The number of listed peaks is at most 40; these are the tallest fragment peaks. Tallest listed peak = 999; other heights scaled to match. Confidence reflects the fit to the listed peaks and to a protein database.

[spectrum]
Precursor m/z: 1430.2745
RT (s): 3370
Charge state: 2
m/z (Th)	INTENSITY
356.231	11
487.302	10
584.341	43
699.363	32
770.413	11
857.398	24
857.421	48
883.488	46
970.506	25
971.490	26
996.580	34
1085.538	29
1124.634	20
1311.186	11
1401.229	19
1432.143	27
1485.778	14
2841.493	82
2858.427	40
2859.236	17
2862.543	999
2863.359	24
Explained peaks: 356.231 [b3] | 584.341 [b5] | 699.363 [b6] | 770.413 [b7] | 857.421 [y7] | 883.488 [b8] | 970.506 [y8] | 996.580 [b9] | 1085.538 [y9] | 1124.634 [b10]
Call: IKNLN(deam)DALIQNPNLLVDIPC(cam)NELPK (prob. 0.85)
Matched intensity: 19%
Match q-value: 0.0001
Taxon: Chryseobacterium nematophagum
Measured neutral mass: 2858.534 Da
Residues the ladder does not order: I1-N3, L4-N5, N11-V16, P19-K25

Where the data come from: Sample source (organism): Chryseobacterium nematophagum. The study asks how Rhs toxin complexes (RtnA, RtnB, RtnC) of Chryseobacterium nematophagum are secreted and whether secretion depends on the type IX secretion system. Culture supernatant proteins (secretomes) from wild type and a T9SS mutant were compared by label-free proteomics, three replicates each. The sample: material: culture supernatant (secreted proteins); genotype: wild type; time: overnight culture; extract: TCA precipitation. Enzyme: trypsin. The peptides were measured on timsTOF HT.